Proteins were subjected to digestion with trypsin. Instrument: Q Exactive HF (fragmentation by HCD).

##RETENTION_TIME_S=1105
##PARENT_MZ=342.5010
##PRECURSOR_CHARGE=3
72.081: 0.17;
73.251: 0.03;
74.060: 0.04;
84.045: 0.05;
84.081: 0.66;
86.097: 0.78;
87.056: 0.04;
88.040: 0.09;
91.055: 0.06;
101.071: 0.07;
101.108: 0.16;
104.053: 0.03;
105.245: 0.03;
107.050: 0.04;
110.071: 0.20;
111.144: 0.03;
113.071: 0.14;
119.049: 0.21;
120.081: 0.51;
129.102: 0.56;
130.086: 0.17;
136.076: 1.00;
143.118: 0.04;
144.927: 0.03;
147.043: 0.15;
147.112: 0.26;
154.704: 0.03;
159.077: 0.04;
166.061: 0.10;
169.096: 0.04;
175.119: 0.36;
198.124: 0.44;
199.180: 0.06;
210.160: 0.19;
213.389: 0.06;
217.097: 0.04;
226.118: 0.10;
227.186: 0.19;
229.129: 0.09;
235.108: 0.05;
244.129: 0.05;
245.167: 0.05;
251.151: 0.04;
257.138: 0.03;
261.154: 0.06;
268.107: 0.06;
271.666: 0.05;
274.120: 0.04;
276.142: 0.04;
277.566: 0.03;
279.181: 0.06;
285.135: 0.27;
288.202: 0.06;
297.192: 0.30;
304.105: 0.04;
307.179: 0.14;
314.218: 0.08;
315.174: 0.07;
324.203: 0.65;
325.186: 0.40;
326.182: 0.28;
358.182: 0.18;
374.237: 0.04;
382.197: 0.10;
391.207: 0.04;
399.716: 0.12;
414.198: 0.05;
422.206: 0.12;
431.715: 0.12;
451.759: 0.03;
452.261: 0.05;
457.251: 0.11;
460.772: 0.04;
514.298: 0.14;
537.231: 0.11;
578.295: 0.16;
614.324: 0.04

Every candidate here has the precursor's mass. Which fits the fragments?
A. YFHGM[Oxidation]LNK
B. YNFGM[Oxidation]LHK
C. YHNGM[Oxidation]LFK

Answer: A
How many b and y ions match? 7 for A, 3 for B and 3 for C.

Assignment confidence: confident, 99%
Peak annotations: 74.060 -> y1^2, 84.081 -> K-17 immonium, 86.097 -> L/I immonium, 87.056 -> N immonium, 101.108 -> K immonium, 104.053 -> M immonium, 110.071 -> H immonium, 120.081 -> F immonium, 129.102 -> y1-18, 130.086 -> y1-17, 136.076 -> Y immonium, 147.112 -> y1, 244.129 -> y2-17, 261.154 -> y2, 326.182 -> y6-64^2, 358.182 -> y6^2, 374.237 -> y3, 399.716 -> y7-64^2, 431.715 -> y7^2, 514.298 -> y5-64, 578.295 -> y5